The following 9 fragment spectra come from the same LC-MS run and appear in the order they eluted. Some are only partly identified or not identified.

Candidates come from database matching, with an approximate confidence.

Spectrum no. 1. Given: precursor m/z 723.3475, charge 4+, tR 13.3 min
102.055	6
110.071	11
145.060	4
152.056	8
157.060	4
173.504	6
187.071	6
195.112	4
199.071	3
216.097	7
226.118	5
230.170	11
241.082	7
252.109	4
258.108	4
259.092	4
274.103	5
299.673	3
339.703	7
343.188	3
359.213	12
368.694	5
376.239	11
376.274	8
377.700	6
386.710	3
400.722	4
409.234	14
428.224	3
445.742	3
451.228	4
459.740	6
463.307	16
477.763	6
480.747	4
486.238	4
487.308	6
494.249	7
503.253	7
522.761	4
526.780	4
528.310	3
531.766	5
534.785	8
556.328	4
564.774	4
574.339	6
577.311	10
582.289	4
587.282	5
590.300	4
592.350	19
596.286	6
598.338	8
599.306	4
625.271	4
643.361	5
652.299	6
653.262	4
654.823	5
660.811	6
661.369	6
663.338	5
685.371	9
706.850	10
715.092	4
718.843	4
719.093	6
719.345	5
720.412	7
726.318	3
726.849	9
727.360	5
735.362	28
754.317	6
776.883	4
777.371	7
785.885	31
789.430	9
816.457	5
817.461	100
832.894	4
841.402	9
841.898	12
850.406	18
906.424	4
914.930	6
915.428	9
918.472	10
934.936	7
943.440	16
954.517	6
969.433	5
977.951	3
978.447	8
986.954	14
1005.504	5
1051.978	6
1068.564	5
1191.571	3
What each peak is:
* 817.461 = y5
* 785.885 = y12(2+)
* 735.362 = y11(2+)
* 592.350 = y3
* 850.406 = y13(2+)
* 463.307 = y2
* 943.440 = y15(2+)
* 409.234 = y5(2+)
* 986.954 = y16(2+)
* 841.898 = y13-NH3(2+)
* 110.071 = Imm-H
* 230.170 = whole tag
* 706.850 = y10(2+)
* 918.472 = b6
* 841.402 = y13-H2O(2+)
* 789.430 = b5
* 915.428 = y14(2+)+i
* 726.849 = y11-NH3(2+)
* 978.447 = y16-NH3(2+)
* 376.274 = y1
* 534.785 = y7(2+)
* 720.412 = y4
* 777.371 = y12-NH3(2+)
* 494.249 = b7-H2O(2+)
* 241.082 = int EE-H2O
* 503.253 = b7(2+)
* 216.097 = int SQ
* 914.930 = y14(2+)
* 487.308 = b2
* 477.763 = y6(2+)
* 954.517 = y6
* 660.811 = b10(2+)
* 102.055 = a1
* 719.093 = p-NH3(4+)
* 187.071 = int GE
* 596.286 = b9(2+)
* 574.339 = b3
* 459.740 = b6(2+)
* 661.369 = b4
* 652.299 = b10-NH3(2+)
* 654.823 = y9-NH3(2+)
* 226.118 = int PQ
* 663.338 = y9(2+)
* 1068.564 = y7
* 719.345 = p-NH3(4+)+i
* 1005.504 = b7
* 643.361 = b4-H2O
* 531.766 = b8(2+)
* 587.282 = b9-H2O(2+)
* 274.103 = int ESG
* 718.843 = p-H2O(4+)
* 400.722 = y5-NH3(2+)
* 258.108 = int QE
* 252.109 = int NH
* 145.060 = int SG
* 776.883 = y12-H2O(2+)
* 522.761 = b8-H2O(2+)
* 599.306 = y8(2+)
* 451.228 = b6-NH3(2+)
* 590.300 = y8-H2O(2+)
* 556.328 = b3-H2O
* 259.092 = int EE
* 1191.571 = b9
* 977.951 = y16-H2O(2+)
Peptide call: EK(tmt)SSQESGEETGSQENHPQESK(tmt)
Probability correct: 0.99
Elemental formula: C111[13C]8H190N32[15N]2O49
Intensity explained: 76%
Bond coverage: 20 of 21
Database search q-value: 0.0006

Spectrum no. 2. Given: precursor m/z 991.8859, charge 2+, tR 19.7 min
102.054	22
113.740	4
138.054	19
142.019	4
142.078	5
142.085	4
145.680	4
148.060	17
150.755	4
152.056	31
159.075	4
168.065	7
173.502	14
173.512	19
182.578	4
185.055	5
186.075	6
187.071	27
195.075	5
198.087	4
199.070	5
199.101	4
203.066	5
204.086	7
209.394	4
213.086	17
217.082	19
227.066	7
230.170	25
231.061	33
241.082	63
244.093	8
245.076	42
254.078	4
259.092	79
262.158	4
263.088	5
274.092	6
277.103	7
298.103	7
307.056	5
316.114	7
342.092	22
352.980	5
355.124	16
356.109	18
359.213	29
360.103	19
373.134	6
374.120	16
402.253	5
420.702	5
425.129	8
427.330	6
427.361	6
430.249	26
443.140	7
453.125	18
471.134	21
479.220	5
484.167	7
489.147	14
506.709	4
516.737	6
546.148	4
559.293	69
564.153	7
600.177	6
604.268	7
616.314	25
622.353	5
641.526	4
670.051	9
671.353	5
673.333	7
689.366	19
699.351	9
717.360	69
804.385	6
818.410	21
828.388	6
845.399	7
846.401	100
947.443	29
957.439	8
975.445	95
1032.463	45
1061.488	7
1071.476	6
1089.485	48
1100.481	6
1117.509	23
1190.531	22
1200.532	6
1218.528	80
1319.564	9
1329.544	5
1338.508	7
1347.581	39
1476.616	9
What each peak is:
* 846.401 = b6
* 975.445 = b7
* 1218.528 = b10
* 259.092 = y2-H2O
* 717.360 = b5
* 559.293 = b3
* 1089.485 = b9
* 1032.463 = b8
* 245.076 = int ED
* 1347.581 = b11
* 231.061 = int DD
* 359.213 = b1
* 187.071 = int EG
* 430.249 = b2
* 230.170 = whole tag
* 616.314 = b4
* 342.092 = int EDD-H2O
* 1190.531 = a10
* 102.054 = Imm-E
* 818.410 = a6
* 360.103 = int EDD
* 689.366 = a5
* 217.082 = int ED-CO
* 148.060 = y1
* 374.120 = y3-H2O
* 489.147 = y4-H2O
* 699.351 = b5-H2O
* 1476.616 = b12
* 957.439 = b7-H2O
* 244.093 = int EGG
* 227.066 = int ED-H2O
* 298.103 = int EEG-H2O
* 316.114 = int EEG
* 277.103 = y2
* 1061.488 = a9
* 1200.532 = b10-H2O
* 828.388 = b6-H2O
* 373.134 = int EEGG
* 1071.476 = b9-H2O
* 203.066 = int DD-CO
* 402.253 = a2
* 159.075 = int GT
Peptide call: (tmt)-EAEGTEEGGEEEDDEE
Probability correct: 0.99
Elemental formula: C74[13C]4H116N17[15N]O42
Intensity explained: 68%
Bond coverage: 14 of 15
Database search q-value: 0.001

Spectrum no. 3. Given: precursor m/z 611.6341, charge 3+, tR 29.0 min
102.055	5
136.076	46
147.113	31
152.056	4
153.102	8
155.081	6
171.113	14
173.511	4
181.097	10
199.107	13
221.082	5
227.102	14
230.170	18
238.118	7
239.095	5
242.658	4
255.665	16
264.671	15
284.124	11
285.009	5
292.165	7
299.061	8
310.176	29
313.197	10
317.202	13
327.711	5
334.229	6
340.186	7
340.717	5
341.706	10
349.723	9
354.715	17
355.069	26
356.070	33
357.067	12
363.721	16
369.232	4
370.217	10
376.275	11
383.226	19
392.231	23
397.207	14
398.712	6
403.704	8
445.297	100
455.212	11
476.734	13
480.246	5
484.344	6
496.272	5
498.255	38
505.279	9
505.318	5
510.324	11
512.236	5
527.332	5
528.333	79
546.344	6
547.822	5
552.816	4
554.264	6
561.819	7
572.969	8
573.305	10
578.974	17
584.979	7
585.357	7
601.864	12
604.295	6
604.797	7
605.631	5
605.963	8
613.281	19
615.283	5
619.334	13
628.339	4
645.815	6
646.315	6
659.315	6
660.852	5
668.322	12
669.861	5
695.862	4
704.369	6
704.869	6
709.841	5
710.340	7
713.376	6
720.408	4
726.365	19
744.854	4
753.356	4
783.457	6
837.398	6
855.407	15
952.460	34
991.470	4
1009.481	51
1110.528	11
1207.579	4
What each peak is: no ion series assigned
Peptide call: no confident match

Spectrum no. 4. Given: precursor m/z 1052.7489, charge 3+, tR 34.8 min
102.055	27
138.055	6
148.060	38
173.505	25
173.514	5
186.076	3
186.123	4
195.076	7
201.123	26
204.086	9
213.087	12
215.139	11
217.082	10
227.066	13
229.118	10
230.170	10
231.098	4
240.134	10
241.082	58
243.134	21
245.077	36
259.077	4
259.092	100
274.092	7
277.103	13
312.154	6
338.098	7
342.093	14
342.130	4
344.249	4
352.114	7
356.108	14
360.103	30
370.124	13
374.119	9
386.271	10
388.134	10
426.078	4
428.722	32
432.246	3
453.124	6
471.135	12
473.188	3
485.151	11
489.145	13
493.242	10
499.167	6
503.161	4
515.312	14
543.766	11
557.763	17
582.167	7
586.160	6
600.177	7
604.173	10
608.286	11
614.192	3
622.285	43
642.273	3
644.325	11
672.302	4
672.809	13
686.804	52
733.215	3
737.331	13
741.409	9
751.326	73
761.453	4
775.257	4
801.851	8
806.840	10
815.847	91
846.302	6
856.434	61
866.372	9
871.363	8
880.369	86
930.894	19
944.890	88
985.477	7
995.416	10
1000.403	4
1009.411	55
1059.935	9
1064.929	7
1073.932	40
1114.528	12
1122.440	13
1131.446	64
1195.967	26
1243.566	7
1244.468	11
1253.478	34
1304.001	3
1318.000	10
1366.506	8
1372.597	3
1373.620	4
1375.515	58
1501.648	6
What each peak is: no ion series assigned
Peptide call: unassigned

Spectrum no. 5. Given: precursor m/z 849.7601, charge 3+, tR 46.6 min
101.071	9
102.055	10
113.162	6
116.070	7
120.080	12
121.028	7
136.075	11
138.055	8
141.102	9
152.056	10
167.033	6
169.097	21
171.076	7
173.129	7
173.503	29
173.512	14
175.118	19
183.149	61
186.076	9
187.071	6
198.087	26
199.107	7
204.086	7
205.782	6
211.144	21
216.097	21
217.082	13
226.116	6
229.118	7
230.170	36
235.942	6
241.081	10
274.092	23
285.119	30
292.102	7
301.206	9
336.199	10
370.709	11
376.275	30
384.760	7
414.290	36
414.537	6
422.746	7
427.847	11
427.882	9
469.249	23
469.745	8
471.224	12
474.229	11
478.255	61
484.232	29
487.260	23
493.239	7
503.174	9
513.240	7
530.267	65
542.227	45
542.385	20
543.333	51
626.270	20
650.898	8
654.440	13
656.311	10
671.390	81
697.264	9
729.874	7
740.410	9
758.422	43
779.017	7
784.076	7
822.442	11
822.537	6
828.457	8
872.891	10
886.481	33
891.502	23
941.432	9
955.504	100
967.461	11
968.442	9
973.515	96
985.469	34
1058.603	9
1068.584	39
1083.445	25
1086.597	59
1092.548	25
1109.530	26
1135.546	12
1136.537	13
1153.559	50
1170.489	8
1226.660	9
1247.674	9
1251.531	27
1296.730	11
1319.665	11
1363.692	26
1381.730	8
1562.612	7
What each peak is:
* 955.504 = b7-H2O
* 973.515 = b7
* 671.390 = b4
* 530.267 = y5
* 183.149 = int LP-CO
* 1086.597 = b8
* 543.333 = b3
* 1153.559 = y12-H3PO4
* 542.227 = y10(2+)
* 758.422 = b5
* 1068.584 = b8-H2O
* 414.290 = b2
* 230.170 = whole tag
* 985.469 = y10-H3PO4
* 886.481 = b6
* 1251.531 = y12
* 1363.692 = y14-H3PO4
* 198.087 = int QS-H2O
* 1083.445 = y10
* 169.097 = int PA
* 216.097 = int QS
* 211.144 = int LP
* 626.270 = y12(2+)
* 1296.730 = b10
* 102.055 = Imm-E
* 141.102 = int PA-CO
* 1058.603 = a8
* 697.264 = y6
* 101.071 = Imm-Q
* 301.206 = b1
* 740.410 = b5-H2O
* 513.240 = y5-NH3
* 199.107 = int PT
* 493.239 = y10-H3PO4(2+)
Peptide call: (tmt)-ALEQSQSLPLPAPTSTS(ph)PSRGN
Probability correct: 0.95
Elemental formula: C102[13C]4H177N29[15N]O40P
Intensity explained: 57%
Bond coverage: 12 of 21
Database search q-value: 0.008

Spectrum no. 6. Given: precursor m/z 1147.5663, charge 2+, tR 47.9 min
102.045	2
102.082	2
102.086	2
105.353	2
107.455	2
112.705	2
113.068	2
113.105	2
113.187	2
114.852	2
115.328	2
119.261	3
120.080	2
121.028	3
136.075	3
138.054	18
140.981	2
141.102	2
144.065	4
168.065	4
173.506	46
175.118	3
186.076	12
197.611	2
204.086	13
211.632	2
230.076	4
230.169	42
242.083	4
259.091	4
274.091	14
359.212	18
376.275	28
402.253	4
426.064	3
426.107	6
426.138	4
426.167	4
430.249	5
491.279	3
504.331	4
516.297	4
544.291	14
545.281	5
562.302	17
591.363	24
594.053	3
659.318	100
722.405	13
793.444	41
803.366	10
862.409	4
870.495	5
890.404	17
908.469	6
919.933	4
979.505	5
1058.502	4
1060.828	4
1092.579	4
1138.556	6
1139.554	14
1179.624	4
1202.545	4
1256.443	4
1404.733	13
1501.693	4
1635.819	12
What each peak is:
* 659.318 = b4
* 230.169 = whole tag
* 793.444 = y5
* 376.275 = y1
* 591.363 = y3
* 359.212 = b1
* 890.404 = b7
* 544.291 = b3
* 722.405 = y4
* 1404.733 = y12
* 1635.819 = y15
* 803.366 = b6
* 1138.556 = p-H2O(2+)
* 908.469 = y6
* 430.249 = b2
* 979.505 = y7
* 504.331 = y2
* 402.253 = a2
* 1501.693 = b14
* 516.297 = a3
* 1092.579 = y8
* 1202.545 = b11
* 1179.624 = y9
* 862.409 = a7
* 230.076 = int NN(deam)
Peptide call: (tmt)-EANN(deam)GSSPAGSLADAMSQK(tmt)
Probability correct: 0.98
Elemental formula: C88[13C]8H158N24[15N]2O36S
Intensity explained: 62%
Bond coverage: 15 of 18
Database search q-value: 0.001

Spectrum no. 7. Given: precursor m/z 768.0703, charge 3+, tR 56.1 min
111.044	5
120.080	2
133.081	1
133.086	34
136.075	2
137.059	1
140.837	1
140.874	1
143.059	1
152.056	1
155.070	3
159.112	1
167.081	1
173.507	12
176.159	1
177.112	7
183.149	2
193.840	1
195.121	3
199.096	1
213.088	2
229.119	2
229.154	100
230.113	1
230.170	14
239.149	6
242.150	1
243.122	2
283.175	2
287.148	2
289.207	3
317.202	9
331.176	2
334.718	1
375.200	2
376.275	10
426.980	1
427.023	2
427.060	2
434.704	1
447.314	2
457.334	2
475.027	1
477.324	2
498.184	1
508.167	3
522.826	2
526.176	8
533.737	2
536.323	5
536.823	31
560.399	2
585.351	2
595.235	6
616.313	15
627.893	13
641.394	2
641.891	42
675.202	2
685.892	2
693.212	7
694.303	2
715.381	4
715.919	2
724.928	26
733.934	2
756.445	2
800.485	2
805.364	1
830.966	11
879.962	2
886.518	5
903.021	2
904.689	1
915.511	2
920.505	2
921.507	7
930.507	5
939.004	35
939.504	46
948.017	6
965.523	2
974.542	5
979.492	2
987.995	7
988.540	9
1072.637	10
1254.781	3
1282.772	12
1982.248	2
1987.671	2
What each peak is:
* 229.154 = y2
* 939.504 = b14-H3PO4(2+)+i
* 641.891 = b8(2+)
* 939.004 = b14-H3PO4(2+)
* 536.823 = b6(2+)
* 724.928 = b10-H3PO4(2+)
* 616.313 = b4
* 230.170 = whole tag
* 1282.772 = b8
* 830.966 = b12-H3PO4(2+)
* 1072.637 = b6
* 988.540 = b15-H3PO4(2+)
* 317.202 = b1
* 987.995 = b14(2+)
* 693.212 = int PS(ph)PDTD
* 715.381 = b5
* 289.207 = a1
* 1254.781 = a8
* 756.445 = int PSDVK(tmt)
* 457.334 = int VK(tmt)
* 585.351 = b7(2+)
* 879.962 = b12(2+)
* 213.088 = int PD
Peptide call: (tmt)-SPSDVK(tmt)PLPS(ph)PDTDVPL
Probability correct: 0.99
Elemental formula: C94[13C]8H167N20[15N]2O35P
Intensity explained: 64%
Bond coverage: 9 of 16

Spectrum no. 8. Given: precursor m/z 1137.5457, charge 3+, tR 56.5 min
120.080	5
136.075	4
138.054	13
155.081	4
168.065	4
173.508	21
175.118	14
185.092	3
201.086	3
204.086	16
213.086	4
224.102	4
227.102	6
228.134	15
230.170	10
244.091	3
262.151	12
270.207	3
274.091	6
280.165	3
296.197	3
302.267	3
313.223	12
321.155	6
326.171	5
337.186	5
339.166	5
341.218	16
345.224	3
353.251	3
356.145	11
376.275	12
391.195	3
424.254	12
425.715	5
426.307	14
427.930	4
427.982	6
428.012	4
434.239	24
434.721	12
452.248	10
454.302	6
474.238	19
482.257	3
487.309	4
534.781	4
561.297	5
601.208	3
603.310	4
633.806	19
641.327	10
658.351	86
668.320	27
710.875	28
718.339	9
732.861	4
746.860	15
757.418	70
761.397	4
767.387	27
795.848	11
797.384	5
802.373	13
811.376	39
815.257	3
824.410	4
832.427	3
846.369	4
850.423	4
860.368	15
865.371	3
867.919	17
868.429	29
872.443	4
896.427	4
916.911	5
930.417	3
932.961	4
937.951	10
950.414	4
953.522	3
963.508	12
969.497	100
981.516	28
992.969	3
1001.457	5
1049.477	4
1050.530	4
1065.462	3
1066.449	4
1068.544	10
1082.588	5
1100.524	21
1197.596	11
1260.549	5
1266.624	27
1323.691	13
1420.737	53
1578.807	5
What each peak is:
* 969.497 = y9
* 658.351 = y6
* 757.418 = y7
* 1420.737 = y14
* 811.376 = b13-H3PO4(2+)
* 710.875 = y14(2+)
* 668.320 = b4
* 1266.624 = b10-H3PO4
* 767.387 = b5
* 633.806 = b10-H3PO4(2+)
* 474.238 = b2
* 867.919 = b14-H3PO4(2+)
* 860.368 = b13(2+)
* 746.860 = b12-H3PO4(2+)
* 175.118 = y1
* 1323.691 = y13
* 262.151 = y2
* 963.508 = b7-H3PO4
* 356.145 = int PEE
* 795.848 = b12(2+)
* 452.248 = int PGPSL
* 641.327 = y6-NH3
* 230.170 = whole tag
* 227.102 = int PE
* 339.166 = int PGPS
* 916.911 = b14(2+)
* 1082.588 = y10
* 425.715 = b6-H3PO4(2+)
* 561.297 = y5
* 1578.807 = y16
* 326.171 = int LPD
* 155.081 = int PG
* 213.086 = int PD
* 872.443 = y8
* 850.423 = b6-H3PO4
* 761.397 = y15(2+)
* 896.427 = b15-H3PO4(2+)
* 1050.530 = b8-H3PO4
* 391.195 = y3
* 185.092 = int SP
* 482.257 = b7-H3PO4(2+)
Peptide call: (tmt)-EN(deam)GHVT(ph)ISESPEELGTPGPSLPDVPGIESR
Probability correct: 0.90
Elemental formula: C140[13C]4H230N36[15N]O56P
Intensity explained: 61%
Bond coverage: 18 of 29

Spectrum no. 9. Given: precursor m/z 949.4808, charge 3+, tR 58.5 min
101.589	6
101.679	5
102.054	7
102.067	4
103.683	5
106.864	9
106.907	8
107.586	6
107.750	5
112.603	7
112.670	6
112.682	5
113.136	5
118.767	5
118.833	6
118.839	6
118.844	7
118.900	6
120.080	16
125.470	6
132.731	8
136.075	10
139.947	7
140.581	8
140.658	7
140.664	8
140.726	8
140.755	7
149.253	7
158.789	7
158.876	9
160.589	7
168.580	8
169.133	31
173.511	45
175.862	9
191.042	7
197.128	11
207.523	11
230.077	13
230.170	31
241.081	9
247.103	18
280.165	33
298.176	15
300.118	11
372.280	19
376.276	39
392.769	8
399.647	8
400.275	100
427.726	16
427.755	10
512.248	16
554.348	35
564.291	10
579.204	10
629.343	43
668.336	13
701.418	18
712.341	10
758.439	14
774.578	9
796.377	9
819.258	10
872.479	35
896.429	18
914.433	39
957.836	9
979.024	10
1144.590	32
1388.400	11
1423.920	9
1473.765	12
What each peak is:
* 400.275 = b2
* 914.433 = y10
* 554.348 = b4
* 872.479 = b7
* 280.165 = int PVT-H2O
* 1144.590 = b10
* 230.170 = whole tag
* 372.280 = a2
* 247.103 = y2
* 701.418 = b5
* 896.429 = y10-H2O
* 512.248 = int PSAGAQ
* 120.080 = Imm-F
* 298.176 = int PVT
* 758.439 = b6
* 230.077 = y2-NH3
* 136.075 = Imm-Y
Peptide call: (tmt)-GIPGFGNTGNISGAPVTYPSAGAQGVNN
Probability correct: 0.90
Elemental formula: C121[13C]4H193N34[15N]O41
Intensity explained: 44%
Bond coverage: 8 of 27
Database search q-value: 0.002

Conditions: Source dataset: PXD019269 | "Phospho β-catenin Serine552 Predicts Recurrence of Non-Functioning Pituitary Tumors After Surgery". The biological material was derived from Homo sapiens. Sample details: material: pituitary tumour tissue; clinical group: non-functioning pituitary tumour; extract: TiO2 phosphopeptide enrichment; tmt channels: non-invasive/non-recurrent (126), invasive (127, 129), recurrent (130); fraction: bRPLC fraction 2. Peptides were generated by digestion with trypsin. Fragmentation was carried out by HCD, with LTQ Orbitrap as the instrument.